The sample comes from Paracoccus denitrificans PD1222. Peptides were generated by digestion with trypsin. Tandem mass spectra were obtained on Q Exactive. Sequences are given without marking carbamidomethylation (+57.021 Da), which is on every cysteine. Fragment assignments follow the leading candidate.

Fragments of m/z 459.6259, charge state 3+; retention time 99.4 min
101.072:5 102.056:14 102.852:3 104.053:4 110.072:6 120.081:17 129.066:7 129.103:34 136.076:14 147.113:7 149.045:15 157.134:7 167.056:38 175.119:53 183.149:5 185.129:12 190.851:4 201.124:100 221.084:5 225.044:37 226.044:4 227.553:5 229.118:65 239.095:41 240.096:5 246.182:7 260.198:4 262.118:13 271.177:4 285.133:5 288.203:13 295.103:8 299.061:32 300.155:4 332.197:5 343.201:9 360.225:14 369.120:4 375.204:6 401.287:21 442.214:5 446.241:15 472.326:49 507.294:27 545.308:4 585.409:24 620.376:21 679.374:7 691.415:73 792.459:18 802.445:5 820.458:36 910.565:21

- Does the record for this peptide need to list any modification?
  No, none to report.

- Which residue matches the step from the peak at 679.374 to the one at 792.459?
  The difference is 113.085, which corresponds to leucine or isoleucine (L/I), residue mass 113.084.

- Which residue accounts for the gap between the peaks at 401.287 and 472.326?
  The match is alanine (A): gap 71.039, residue mass 71.037.

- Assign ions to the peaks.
  175.119: y1
288.203: y2
401.287: y3
472.326: y4
585.409: y5
910.565: y8
129.066: b2
679.374: b7
792.459: b8
271.177: y2-NH3
101.072: a2

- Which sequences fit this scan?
  AGPLKPDILALLR
Chance of being right: 0.99
Could also be: -

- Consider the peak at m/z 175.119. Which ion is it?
  m/z 175.119 is labelled y1, which refers to the last residue (R), charge 1+.

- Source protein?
  ATP-binding protein (Pden_2087, A1B3T5), residues 406 to 418.

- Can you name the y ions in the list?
  y1, y2, y3, y4, y5 and y8.